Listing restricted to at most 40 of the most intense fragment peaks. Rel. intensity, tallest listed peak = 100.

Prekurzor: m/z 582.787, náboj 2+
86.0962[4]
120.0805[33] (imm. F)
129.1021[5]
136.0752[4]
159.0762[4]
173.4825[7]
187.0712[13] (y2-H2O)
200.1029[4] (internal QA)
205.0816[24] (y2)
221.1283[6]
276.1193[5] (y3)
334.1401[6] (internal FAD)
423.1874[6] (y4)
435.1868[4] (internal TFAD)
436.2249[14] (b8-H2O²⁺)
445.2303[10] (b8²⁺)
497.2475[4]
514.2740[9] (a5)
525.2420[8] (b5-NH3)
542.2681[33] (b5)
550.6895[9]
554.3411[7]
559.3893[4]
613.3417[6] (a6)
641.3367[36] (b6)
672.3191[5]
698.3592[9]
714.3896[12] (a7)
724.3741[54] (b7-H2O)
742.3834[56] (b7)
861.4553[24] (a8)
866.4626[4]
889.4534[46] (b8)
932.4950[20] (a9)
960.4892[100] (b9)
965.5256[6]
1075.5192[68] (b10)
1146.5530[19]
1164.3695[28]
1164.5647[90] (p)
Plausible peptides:
* RQAGEVTFADA, 99%
Modifications: none; Monoisotopic mass: 1163.5571 Da; Intensity explained: 85%; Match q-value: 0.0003; Species: Homo sapiens; Observed mass: 1163.559 Da; Order not shown by the fragments: R1-E5

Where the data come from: Sample origin: Homo sapiens. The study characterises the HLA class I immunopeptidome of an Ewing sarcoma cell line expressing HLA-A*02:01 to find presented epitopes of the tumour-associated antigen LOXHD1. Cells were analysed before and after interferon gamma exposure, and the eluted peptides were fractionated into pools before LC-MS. A protease was not used on the sample before the peptides were measured. The mass spectrometer used for acquisition was Orbitrap Fusion.